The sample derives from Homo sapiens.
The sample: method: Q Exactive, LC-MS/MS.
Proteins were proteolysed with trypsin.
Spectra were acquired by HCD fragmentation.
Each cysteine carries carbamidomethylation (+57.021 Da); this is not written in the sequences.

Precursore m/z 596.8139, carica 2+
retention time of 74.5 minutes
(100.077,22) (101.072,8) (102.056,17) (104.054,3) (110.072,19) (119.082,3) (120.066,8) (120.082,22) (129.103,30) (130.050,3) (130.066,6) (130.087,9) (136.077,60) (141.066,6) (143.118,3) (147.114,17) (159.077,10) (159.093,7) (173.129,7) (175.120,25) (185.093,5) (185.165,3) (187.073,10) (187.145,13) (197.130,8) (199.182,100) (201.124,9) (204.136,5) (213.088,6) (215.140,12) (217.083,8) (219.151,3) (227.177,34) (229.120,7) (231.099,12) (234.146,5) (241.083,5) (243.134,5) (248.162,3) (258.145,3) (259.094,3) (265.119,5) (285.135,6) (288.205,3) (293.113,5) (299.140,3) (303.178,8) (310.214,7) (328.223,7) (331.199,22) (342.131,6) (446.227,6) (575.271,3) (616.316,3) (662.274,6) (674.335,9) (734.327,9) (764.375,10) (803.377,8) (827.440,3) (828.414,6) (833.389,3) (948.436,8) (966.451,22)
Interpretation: IIYEVEDPSK 0.99
Backbone bonds with an ion: 8 of 9
Protein match: Apoptosis-stimulating of p53 protein 1 (PPP1R13B, Q96KQ4)
Residues the ladder does not order: none
Interpreted peaks: 199.182 = a2, 136.077 = imm Y, 227.177 = b2, 129.103 = y1-H2O, 966.451 = y8, 331.199 = y3, 102.056 = imm E, 147.114 = y1, 674.335 = y6, 201.124 = internal EV-CO, 130.087 = y1-NH3, 948.436 = y8-H2O, 803.377 = y7, 229.120 = internal EV, 342.131 = internal EDP, 213.088 = internal DP, 446.227 = y4, 265.119 = internal YE-CO, 185.093 = internal PS, 234.146 = y2, 293.113 = internal YE, 575.271 = y5